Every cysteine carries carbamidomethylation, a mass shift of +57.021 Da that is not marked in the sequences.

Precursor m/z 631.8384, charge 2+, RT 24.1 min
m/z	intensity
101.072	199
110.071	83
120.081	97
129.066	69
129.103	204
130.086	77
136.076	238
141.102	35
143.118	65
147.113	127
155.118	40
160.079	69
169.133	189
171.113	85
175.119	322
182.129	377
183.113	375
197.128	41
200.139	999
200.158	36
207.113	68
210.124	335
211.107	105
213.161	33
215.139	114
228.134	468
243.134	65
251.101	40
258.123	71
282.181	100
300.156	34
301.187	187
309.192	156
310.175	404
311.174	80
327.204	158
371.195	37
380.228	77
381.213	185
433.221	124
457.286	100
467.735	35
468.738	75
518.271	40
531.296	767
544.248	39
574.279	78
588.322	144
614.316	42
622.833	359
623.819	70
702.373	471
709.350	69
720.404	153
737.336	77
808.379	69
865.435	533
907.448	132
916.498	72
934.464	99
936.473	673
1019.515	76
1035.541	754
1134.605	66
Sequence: QVVAYNMRPGK
Posterior probability: 99%
Competing matches: nothing close
Mods: none | Molecular formula: C55H91N17O15S | Mass error: +1.7 ppm | Bonds covered: 9 of 10 | Source protein: Hsp70 family protein (HNV28_31390, A0A4Y6CB48) | Species: Myxococcus xanthus | Precursor neutral mass: 1261.662 Da | Order not fixed by the main ion series: P9-G10
Ions assigned:
mz,ion
101.072,a1
129.103,y1-H2O
130.086,y1-NH3
136.076,imm Y
143.118,int. VA-CO
147.113,y1
171.113,int. VA
200.139,a2
210.124,b2-H2O
211.107,b2-NH3
228.134,b2
301.187,y3
309.192,b3-H2O
310.175,b3-NH3
327.204,b3
380.228,b4-H2O
381.213,b4-NH3
433.221,y7++
457.286,y4
468.738,y8++
518.271,y9++
588.322,y5
622.833,precursor-H2O++
702.373,y6
865.435,y7
936.473,y8
1035.541,y9
1134.605,y10

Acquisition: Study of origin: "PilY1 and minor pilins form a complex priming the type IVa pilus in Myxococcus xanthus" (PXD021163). Taxonomy: Myxococcus xanthus DK 1622. Experimental condition: strain: DK1622 derivative. For digestion, trypsin was used. Instrument of acquisition: Q Exactive.